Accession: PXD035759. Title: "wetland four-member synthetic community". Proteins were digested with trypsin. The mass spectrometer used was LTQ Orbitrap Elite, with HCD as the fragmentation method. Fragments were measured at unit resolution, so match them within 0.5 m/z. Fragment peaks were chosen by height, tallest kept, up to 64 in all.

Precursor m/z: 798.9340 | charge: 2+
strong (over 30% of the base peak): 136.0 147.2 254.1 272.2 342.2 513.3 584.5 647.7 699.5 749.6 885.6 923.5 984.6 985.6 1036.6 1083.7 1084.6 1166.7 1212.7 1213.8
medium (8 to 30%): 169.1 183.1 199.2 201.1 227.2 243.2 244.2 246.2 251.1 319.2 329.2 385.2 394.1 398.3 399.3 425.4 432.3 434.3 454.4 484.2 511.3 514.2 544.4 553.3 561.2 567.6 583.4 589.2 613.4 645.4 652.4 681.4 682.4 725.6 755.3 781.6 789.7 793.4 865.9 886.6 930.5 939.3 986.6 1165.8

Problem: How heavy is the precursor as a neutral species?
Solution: Taking the proton mass 1.00728 off the m/z and then multiplying by 2 gives 1595.853 Da.

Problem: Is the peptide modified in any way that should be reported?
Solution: Nope.

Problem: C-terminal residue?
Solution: K (lysine).

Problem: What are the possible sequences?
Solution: VGFKELEQYALTAK 0.98

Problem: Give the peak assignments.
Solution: {"y1": 147.2, "y3": 319.2, "y8": 923.5, "y9": 1036.6, "y10": 1165.8, "y11^2+": 647.7, "y13^2+": 749.6, "y2-17": 201.1, "b5-17": 544.4, "y4 or b4": 432.3, "y10^2+ or b10^2+": 583.4, "Imm-Y": 136.0}

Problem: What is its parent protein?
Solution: Xylose isomerase (xylA, B8I1T2, Ruminiclostridium cellulolyticum), residues 403 to 416.

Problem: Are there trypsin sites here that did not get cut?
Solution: Missed after K4; count 1.